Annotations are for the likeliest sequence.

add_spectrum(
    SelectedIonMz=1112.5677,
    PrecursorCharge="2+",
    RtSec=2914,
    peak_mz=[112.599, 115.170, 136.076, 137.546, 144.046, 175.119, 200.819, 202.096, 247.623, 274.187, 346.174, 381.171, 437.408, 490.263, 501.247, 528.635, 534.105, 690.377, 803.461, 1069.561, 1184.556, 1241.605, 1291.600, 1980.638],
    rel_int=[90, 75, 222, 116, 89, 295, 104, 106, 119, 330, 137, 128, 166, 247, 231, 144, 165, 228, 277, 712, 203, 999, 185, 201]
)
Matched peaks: 175.119: y1 | 274.187: y2 | 490.263: y4 | 690.377: y6 | 803.461: y7 | 1069.561: y9 | 1241.605: y11 | 136.076: imm(Y)
Peptide: ISTLYYQLGDHELSLSEVR isolated at M+1
Estimated confidence: fairly confident, 90%
Other candidates: n/a
Chemical formula: C99H155N25O33; Monoisotopic mass: 2222.1219 Da; Explained intensity: 59%; Source protein: DnaJ homolog subfamily C member 3 (DNAJC3, Q13217); Protein positions: 228-246; Organism: Homo sapiens; Precursor neutral mass: 2223.121 Da (M+1 peak)

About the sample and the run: The biological source of the sample is Homo sapiens. Enzymatic digestion was performed using trypsin. Fragment ions were generated by HCD.